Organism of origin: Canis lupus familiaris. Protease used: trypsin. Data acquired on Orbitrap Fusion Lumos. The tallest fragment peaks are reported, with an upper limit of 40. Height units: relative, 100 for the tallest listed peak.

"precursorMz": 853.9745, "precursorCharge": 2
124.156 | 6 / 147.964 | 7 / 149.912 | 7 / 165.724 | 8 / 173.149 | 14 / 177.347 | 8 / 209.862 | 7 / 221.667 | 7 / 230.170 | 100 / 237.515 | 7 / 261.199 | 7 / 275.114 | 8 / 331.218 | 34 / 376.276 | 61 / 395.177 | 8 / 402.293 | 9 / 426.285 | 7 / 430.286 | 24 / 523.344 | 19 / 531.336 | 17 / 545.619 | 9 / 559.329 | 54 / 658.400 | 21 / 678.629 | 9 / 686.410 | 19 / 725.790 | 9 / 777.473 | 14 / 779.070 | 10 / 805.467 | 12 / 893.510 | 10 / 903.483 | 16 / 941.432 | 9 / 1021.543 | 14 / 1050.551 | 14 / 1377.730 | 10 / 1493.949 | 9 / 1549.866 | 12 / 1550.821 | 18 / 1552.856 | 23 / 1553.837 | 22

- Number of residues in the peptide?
  Residue count: 10.

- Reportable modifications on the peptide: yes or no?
  Yes, report a TMT 6/10/11-plex tag on the N-terminus and a TMT 6/10/11-plex tag on K10.

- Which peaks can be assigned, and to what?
  - 230.17: cleaved tag
- 376.28: y1+
- 559.33: b3+
- 331.22: b1+
- 430.29: b2+
- 658.40: b4+
- 523.34: y2+
- 686.41: y3+
- 531.34: a3+
- 777.47: a5+
- 1021.54: b7+
- 805.47: b5+
- 402.29: a2+

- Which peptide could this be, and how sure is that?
  [+229.1629]-TVEVFSEYFK[+229.1629] (99%)